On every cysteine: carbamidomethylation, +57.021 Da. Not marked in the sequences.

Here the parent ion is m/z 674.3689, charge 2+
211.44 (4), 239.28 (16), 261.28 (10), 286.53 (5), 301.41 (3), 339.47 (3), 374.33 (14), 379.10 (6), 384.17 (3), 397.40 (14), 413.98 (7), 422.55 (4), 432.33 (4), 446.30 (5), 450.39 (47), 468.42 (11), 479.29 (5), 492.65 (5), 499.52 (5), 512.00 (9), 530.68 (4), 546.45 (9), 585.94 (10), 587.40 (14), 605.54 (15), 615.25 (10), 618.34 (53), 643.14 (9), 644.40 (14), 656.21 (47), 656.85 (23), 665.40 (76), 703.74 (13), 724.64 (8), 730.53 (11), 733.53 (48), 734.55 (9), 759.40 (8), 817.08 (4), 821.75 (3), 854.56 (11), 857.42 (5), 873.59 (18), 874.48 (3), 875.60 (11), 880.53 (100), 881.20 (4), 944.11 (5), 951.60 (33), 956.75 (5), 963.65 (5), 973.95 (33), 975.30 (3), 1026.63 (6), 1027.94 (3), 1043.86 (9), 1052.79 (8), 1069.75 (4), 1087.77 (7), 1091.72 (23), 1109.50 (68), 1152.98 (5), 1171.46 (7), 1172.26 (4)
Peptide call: (+26.02)-VLGTAFDPFLGGK
Match probability: 80%
Could also be: nothing close
Annotation:
211.44 4 ?
239.28 16 b2
261.28 10 y3
286.53 5 ?
301.41 3 ?
339.47 3 ?
374.33 14 y4
379.10 6 ?
384.17 3 ?
397.40 14 b4
413.98 7 ?
422.55 4 ?
432.33 4 ?
446.30 5 ?
450.39 47 b5-H2O
468.42 11 b5
479.29 5 ?
492.65 5 ?
499.52 5 ?
512.00 9 ?
530.68 4 ?
546.45 9 y11-H2O 2+
585.94 10 ?
587.40 14 ?
605.54 15 ?
615.25 10 ?
618.34 53 y6
643.14 9 ?
644.40 14 ?
656.21 47 ?
656.85 23 ?
665.40 76 p-H2O 2+
703.74 13 ?
724.64 8 ?
730.53 11 b7
733.53 48 y7
734.55 9 y7 M+1
759.40 8 ?
817.08 4 ?
821.75 3 ?
854.56 11 ?
857.42 5 ?
873.59 18 ?
874.48 3 ?
875.60 11 ?
880.53 100 y8
881.20 4 ?
944.11 5 ?
951.60 33 y9
956.75 5 ?
963.65 5 ?
973.95 33 ?
975.30 3 ?
1026.63 6 ?
1027.94 3 ?
1043.86 9 ?
1052.79 8 y10
1069.75 4 b10-H2O
1087.77 7 b10
1091.72 23 y11-H2O
1109.50 68 y11
1152.98 5 ?
1171.46 7 ?
1172.26 4 ?

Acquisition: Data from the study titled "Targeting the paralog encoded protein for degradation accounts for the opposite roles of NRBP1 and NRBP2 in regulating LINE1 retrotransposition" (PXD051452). The specimen is from Homo sapiens. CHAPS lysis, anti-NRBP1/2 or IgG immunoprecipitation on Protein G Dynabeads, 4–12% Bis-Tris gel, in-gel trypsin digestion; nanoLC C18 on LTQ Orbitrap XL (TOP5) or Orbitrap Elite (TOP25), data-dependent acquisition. Experimental condition: strain: MCF-7; material: cells; extract: immunoprecipitate, in-gel trypsin digest. The enzyme used for digestion was trypsin. Low-resolution MS/MS; allow 0.5 m/z on fragment masses.